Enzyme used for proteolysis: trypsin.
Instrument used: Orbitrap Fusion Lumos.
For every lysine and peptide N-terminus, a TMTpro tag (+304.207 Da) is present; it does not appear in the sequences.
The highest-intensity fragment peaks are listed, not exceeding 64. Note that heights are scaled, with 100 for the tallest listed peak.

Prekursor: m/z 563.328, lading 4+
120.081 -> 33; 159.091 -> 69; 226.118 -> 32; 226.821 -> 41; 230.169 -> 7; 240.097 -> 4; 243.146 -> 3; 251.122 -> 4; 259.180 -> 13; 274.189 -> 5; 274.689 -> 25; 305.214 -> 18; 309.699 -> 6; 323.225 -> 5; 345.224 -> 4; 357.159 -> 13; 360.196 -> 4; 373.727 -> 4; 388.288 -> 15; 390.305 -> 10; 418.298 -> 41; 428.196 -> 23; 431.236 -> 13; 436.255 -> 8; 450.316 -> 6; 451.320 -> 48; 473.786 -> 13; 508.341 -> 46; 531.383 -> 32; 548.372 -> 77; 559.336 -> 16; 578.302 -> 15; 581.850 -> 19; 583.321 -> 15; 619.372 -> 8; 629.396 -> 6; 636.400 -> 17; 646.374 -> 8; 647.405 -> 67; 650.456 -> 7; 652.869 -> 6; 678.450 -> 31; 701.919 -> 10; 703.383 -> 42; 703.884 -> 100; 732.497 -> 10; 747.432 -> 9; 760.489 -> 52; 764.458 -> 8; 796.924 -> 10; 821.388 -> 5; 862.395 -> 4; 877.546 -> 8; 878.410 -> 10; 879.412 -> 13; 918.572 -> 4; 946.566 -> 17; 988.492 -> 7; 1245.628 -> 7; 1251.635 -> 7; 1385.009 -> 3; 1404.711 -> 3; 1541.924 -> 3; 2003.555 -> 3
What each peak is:
y1: 451.320
y2: 508.341
y3: 636.400
y4: 764.458
y5: 877.546
y9 2+: 652.869
b1: 418.298
b3: 647.405
b4: 760.489
b5: 946.566
y3-NH3: 619.372
y4-NH3: 747.432
b3-H2O: 629.396
a1: 390.305
a4: 732.497
a5: 918.572
PQM internal: 357.159
PQMA internal: 428.196
imm(W): 159.091
cleaved tag: 305.214
Proposed peptide: ITQIWPQMALQQGK
Probability: 99%
Mods: only the fixed ones | Calculated mass: 2249.2851 Da | Bond coverage: 9 of 13 | Measured neutral mass: 2249.283 Da
Likely co-fragmented peptide: LLFMGNEFAQGR (3+), giving y3 360.196, y4 431.236, b2 531.383, y5 578.302, b3 678.450, y7 821.388, y8 878.410